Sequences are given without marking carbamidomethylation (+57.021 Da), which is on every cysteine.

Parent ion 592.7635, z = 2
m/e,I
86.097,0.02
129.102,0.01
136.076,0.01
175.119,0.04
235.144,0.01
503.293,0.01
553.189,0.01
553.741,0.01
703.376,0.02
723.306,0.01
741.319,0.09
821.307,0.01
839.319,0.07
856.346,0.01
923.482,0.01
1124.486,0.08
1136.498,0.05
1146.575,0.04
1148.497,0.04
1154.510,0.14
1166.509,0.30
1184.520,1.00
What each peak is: y1 +R (175.119), y5 (503.293), y7 +AE (703.376), y8 +D(ca) (856.346), b6 (553.189), y8-NH3 (839.319), parent (1184.520), imm(L/I) (86.097)
Assignment: SGLADAEASVAR with a calcium ion in place of two protons (+37.947 Da); the site is not settled
Confidence: possible
Alternatives: none close

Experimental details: The sample originates from Arabidopsis thaliana. Sample conditions: strain: Col-0; material: root; treatment: biotin 150 µM, 1 h; extract: streptavidin pull-down of biotinylated proteins. Cleaved with trypsin. The instrument was Q Exactive HF. Multiply charged fragments may be listed at their singly charged m/z, since the data were charge-deconvoluted.